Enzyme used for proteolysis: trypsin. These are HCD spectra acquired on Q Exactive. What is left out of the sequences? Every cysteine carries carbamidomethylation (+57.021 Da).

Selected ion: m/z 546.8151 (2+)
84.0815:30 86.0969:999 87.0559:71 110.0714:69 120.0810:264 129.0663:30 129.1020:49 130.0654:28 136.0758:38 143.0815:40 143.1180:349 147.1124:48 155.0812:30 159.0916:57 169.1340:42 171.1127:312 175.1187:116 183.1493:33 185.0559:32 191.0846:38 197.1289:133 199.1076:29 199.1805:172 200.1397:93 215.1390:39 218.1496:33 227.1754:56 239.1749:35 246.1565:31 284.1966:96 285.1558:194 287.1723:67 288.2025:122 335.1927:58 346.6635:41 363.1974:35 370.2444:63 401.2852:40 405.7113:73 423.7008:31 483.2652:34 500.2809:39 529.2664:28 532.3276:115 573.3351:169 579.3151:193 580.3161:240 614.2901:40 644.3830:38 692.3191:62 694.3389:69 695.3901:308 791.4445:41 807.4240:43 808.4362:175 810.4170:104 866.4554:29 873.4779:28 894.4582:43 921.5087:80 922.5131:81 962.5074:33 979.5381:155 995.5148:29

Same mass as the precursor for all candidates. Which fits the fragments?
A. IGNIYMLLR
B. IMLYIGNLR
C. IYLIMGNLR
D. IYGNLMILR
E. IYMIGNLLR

(A)

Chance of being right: 0.99
Fragment assignments:
imm(L/I) 86.10
a2 143.12
b2 171.11
y5 695.39
b3 285.16
internal-LL-CO 199.18
y8 979.54
y2 288.20
y1 175.12
y4 532.33
y7 922.51
imm(N) 87.06
internal-LL 227.18
y6-NH3 791.44
y3 401.29
imm(Y) 136.08
y8-NH3 962.51